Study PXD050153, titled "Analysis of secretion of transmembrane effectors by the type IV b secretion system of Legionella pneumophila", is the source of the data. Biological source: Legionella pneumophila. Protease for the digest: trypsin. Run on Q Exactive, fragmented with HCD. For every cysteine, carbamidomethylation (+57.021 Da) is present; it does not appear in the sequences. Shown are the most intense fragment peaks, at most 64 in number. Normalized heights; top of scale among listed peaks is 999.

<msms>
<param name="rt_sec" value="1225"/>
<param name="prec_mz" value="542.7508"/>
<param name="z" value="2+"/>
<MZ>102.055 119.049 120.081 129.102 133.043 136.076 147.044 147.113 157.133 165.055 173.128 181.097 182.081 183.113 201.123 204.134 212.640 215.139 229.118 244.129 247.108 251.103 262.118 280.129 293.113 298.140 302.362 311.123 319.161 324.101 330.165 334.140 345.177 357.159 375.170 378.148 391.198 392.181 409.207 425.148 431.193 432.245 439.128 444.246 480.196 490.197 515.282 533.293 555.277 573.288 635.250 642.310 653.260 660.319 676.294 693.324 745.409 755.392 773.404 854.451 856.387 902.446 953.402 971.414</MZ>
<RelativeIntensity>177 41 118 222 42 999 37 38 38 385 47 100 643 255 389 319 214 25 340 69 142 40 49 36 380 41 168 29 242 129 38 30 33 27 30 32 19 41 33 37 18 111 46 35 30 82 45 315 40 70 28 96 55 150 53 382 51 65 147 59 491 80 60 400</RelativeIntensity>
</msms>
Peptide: LDYCTLDGK, probability 99%
Modified residues: only the fixed ones; Molecular formula: C46H73N11O17S; Precursor mass error: -3.3 ppm; Matched intensity: 56%; Bonds covered: 8 of 8; Order taken from the database: none
Fragment annotation: 136.076 [Y immonium]; 856.387 [y7]; 971.414 [y8]; 201.123 [a2]; 693.324 [y6]; 229.118 [b2]; 204.134 [y2]; 533.293 [y5]; 319.161 [y3]; 129.102 [y1-H2O]; 324.101 [int. YC]; 432.245 [y4]; 490.197 [int. CTLD]; 953.402 [y8-H2O]; 653.260 [b5]; 676.294 [y6-NH3]; 439.128 [int. DYC]; 515.282 [y5-H2O]; 133.043 [C(cam) immonium]; 392.181 [b3]; 330.165 [int. TLD]; 147.113 [y1]; 425.148 [int. YCT]; 375.170 [int. CTL]; 635.250 [b5-H2O]; 357.159 [int. CTL-H2O]; 215.139 [int. TL]